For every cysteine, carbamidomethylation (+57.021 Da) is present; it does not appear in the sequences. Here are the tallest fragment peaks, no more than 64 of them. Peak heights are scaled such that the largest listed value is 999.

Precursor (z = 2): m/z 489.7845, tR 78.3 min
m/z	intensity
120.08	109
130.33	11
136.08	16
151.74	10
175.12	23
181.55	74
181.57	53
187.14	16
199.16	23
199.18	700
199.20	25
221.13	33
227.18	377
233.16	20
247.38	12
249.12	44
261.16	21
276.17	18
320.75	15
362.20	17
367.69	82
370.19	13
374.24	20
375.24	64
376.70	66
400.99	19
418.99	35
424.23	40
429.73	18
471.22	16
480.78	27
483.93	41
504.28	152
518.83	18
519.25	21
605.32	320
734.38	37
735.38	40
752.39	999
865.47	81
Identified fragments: 175.12 = y1; 276.17 = y2; 375.24 = y3; 504.28 = y4; 605.32 = y5; 752.39 = y6; 376.70 = y6 2+; 865.47 = y7; 227.18 = b2; 374.24 = b3; 734.38 = y6-H2O; 367.69 = y6-H2O 2+; 424.23 = y7-H2O 2+; 199.18 = a2; 480.78 = parent-H2O 2+; 221.13 = FT-CO internal; 233.16 = LF-CO internal; 249.12 = FT internal; 261.16 = LF internal; 362.20 = LFT internal; 120.08 = imm(F)
ID: LLFTEVTR, 0.99
Mods: none
Chemical formula: C45H75N11O13
Monoisotopic mass: 977.5546 Da
Matched intensity: 87%
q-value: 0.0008
Protein match: Rab GDP dissociation inhibitor beta (Gdi2, Q61598)
Protein positions: 91-98
Organism: Mus musculus
Termini: one end was not made by the enzyme
Order not fixed by the main ion series: none

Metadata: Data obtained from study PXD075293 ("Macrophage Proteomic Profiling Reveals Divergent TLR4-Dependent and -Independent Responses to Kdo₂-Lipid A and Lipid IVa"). The sample material stems from Mus musculus. Sample details: strain: immortalized bone-marrow-derived macrophages (iBMDM); material: cells; genotype: AOAH knockout; treatment: Pam3CSK4 priming then transfected Kdo2-lipid A (double stimulation); time: 6 h priming then 24 h transfection. Cleaved with trypsin. Acquisition details: instrument LTQ Orbitrap Elite, fragmentation HCD.